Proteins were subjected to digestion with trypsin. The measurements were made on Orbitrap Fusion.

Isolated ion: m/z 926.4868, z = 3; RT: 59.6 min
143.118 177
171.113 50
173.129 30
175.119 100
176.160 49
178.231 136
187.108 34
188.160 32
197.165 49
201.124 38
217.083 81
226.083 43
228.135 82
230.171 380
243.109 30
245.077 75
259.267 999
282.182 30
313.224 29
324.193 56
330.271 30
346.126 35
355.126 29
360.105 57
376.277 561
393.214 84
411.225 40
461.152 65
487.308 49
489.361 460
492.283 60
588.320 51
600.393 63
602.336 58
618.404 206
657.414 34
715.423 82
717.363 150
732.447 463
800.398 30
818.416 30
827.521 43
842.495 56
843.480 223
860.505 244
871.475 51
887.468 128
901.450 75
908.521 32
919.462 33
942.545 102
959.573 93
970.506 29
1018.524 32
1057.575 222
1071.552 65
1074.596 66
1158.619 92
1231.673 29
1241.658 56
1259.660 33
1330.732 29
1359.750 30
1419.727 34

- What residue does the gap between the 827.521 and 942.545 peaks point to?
  Here the gap is 115.024, a match for aspartate (D) with its residue mass of 115.027.

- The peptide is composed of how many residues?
  It contains 21 residues.

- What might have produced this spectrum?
  GLGIEK[TMT6plex]DDTTVTDEDVQNELK[TMT6plex]
Confidence: firm, 99%

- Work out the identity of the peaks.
  376.277 y1
732.447 y4
489.361 y2
230.171 whole tag
860.505 y5
843.480 y5-NH3
1057.575 b8
618.404 y3
143.118 a2
717.363 internal EK[TMT6plex]DD
942.545 b7
959.573 y6
1158.619 b9
715.423 y4-NH3
228.135 b3
217.083 internal DT
245.077 internal DE
1074.596 y7
461.152 internal TDED
600.393 y3-H2O
602.336 internal EK[TMT6plex]D
360.105 internal DED
842.495 y5-H2O
1241.658 b10-H2O
588.320 internal K[TMT6plex]DD
171.113 b2
487.308 internal EK[TMT6plex]
827.521 b6
201.124 internal TV
346.126 internal TDE
657.414 internal GIEK[TMT6plex]
1419.727 y10
1259.660 b10
173.129 internal TV-CO
243.109 internal QN
1231.673 a10

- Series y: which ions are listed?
  y1, y2, y3, y4, y5, y6, y7 and y10.

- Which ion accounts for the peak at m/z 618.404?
  m/z 618.404 is labelled y3, which refers to the last 3 residues (ELK), charge 1+.

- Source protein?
  Trigger factor (tig, P80698), residues 123 to 143.

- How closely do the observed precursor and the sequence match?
  m/z calculated: 926.4867. Resulting error: +0.1 ppm.